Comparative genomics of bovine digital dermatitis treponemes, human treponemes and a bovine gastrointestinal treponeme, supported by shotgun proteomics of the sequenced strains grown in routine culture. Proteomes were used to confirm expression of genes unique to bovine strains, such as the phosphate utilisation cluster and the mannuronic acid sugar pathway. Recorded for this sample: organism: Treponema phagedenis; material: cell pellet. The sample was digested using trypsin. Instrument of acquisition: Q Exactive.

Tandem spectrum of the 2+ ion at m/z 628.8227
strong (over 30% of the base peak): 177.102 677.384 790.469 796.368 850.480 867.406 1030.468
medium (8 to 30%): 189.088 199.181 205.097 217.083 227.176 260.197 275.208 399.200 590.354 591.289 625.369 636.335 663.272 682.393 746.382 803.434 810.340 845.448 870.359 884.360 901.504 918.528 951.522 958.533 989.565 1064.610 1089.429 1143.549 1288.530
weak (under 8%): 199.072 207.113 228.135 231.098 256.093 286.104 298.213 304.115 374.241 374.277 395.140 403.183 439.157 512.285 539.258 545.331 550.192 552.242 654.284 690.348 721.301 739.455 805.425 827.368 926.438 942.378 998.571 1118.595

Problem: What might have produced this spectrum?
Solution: ILYAC[Carbamidomethyl]FDNIK
Conf.: 99%

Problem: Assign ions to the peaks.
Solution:
199.181  a2+
227.176  b2+
260.197  y2+
374.241  y3+
395.140  int. YAC[Carbamidomethyl]
636.335  y5+
796.368  y6+
867.406  y7+
1030.468  y8+
1143.549  y9+

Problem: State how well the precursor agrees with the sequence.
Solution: Taking 628.8208 as the calculated m/z, the error equals +3.0 ppm.

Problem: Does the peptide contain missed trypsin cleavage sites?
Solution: No.

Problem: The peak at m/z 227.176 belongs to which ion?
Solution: You are looking at b2+ at m/z 227.176, which corresponds to the first 2 residues (IL), charge 1+.

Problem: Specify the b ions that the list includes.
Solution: b2.